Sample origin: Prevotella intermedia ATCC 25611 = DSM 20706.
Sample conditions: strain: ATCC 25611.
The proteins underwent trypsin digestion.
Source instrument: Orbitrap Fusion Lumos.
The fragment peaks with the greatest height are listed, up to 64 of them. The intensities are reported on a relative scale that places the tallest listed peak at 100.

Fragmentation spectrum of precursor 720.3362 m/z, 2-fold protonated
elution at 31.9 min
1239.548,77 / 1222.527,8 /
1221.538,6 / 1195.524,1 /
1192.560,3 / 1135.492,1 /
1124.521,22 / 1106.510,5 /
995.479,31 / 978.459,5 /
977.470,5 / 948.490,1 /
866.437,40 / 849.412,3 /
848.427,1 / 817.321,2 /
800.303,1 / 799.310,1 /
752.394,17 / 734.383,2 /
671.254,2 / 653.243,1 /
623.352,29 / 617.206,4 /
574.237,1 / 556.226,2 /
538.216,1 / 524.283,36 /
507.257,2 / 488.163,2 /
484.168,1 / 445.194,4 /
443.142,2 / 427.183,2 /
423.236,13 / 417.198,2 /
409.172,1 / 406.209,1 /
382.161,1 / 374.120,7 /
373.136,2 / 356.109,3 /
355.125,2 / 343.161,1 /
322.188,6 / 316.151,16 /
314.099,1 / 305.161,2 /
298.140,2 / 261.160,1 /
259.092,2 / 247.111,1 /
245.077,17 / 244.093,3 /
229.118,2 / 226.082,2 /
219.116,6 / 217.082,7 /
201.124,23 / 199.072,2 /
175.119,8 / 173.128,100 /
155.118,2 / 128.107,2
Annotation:
| m/z | ion |
|---|---|
| 173.128 | a2 |
| 1239.548 | y10 |
| 866.437 | y7 |
| 524.283 | y4 |
| 995.479 | y8 |
| 623.352 | y5 |
| 201.124 | b2 |
| 1124.521 | y9 |
| 752.394 | y6 |
| 245.077 | internal-DE |
| 316.151 | b3 |
| 423.236 | y3 |
| 1222.527 | y10-NH3 |
| 175.119 | y1 |
| 217.082 | internal-DE-CO |
| 374.120 | internal-DEE |
| 1221.538 | y10-H2O |
| 322.188 | y2 |
| 978.459 | y8-NH3 |
| 977.470 | y8-H2O |
| 1106.510 | y9-H2O |
| 445.194 | b4 |
| 244.093 | internal-EN |
| 849.412 | y7-NH3 |
| 356.109 | internal-DEE-H2O |
| 229.118 | internal-ID |
| 734.383 | y6-H2O |
| 427.183 | b4-H2O |
| 373.136 | internal-EEN |
| 355.125 | internal-EEN-H2O |
| 817.321 | b7 |
| 305.161 | y2-NH3 |
| 556.226 | b5-H2O |
| 298.140 | b3-H2O |
| 507.257 | y4-NH3 |
| 417.198 | a4 |
| 259.092 | internal-EE |
| 226.082 | internal-EN-H2O |
| 488.163 | internal-DEEN |
| 671.254 | b6-NH3 |
| 799.310 | b7-H2O |
| 406.209 | y3-NH3 |
| 800.303 | b7-NH3 |
| 574.237 | b5 |
| 848.427 | y7-H2O |
| 343.161 | internal-NEV |
Putative IDs:
1. SIDEENEVTTFR (prob. 99%)
Mods: none; Theoretical neutral mass: 1438.6576 Da; Error: +0.2 ppm; Intensity explained: 94%; Bond coverage: 10 of 11; Measured neutral mass: 1438.658 Da